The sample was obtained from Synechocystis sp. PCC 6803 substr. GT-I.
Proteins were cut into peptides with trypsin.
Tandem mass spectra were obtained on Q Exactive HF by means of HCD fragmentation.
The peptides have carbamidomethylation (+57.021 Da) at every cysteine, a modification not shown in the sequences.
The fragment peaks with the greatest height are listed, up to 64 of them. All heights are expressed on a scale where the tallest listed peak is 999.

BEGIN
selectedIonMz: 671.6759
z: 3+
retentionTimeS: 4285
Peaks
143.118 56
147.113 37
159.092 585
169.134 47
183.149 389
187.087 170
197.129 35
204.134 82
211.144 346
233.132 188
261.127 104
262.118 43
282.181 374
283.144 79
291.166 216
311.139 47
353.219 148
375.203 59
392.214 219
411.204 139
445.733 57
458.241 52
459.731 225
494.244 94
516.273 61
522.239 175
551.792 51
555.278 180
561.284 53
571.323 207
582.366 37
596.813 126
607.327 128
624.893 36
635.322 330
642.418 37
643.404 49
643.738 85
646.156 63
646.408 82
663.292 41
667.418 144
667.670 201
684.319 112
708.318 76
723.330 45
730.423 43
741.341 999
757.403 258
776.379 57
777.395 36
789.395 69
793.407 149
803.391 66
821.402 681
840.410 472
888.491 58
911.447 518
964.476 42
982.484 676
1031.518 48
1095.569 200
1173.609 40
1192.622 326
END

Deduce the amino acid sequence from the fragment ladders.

The precursor m/z of 671.6759 at charge 3+ translates to a neutral mass of 2012.006 Da.

y ladder (C-terminus first), start = water + proton (19.018):
y1 147.113: +128.095 = K
y2 204.134: +57.021 = G
y3 291.166: +87.032 = S
y4 392.214: +101.048 = T
y5 555.278: +163.064 = Y
y6 684.319: +129.041 = E
y7 741.341: +57.022 = G
y8 840.410: +99.069 = V
y9 911.447: +71.037 = A
y10 982.484: +71.037 = A
y11 1095.569: +113.085 = L/I
y12 1192.622: +97.053 = P
MH+ exceeds the last y ion by 820.39, corresponding to residues not identified by this step

b series, read from the N-terminus, starting from a proton (1.007):
b2 261.127: +260.120 = a gap that may be L/I + M(+15.99), or P + Y (this step gives no order)
b? 522.239: +261.112 = a gap that may be F + N (this step gives no order)
b? 635.322: +113.083 = L/I
b? 821.402: +186.080 = W
b? 1173.609: +352.207 = residues not identified by this step

Sequence with mass gaps: [gap 260.120][gap 261.112]LWPLAAVGEYTSGK. I and L are not distinguished.

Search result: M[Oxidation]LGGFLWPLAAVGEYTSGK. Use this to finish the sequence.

The gap of 260.120 is M[Oxidation]L, calculated 260.119.
The gap of 261.112 is GGF, calculated 261.111.
The peptide's calculated mass is 2012.008 Da.

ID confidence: 99%
Ion assignments:
  147.113 y1
  159.092 imm W
  183.149 int(PL-CO)
  197.129 b2-CH4SO
  204.134 y2
  211.144 int(PL)
  233.132 a2
  261.127 b2
  262.118 int(GGF)
  282.181 int(PLA)
  291.166 y3
  353.219 int(PLAA)
  375.203 int(LGGF)
  392.214 y4
  458.241 b5-CH4SO
  494.244 a5
  522.239 b5
  555.278 y5
  571.323 b6-CH4SO
  596.813 y12++
  607.327 a6
  635.322 b6
  684.319 y6
  723.330 y7-H2O
  741.341 y7
  757.403 b7-CH4SO
  793.407 a7
  803.391 b7-H2O
  821.402 b7
  840.410 y8
  911.447 y9
  964.476 y10-H2O
  982.484 y10
  1095.569 y11
  1173.609 b11
  1192.622 y12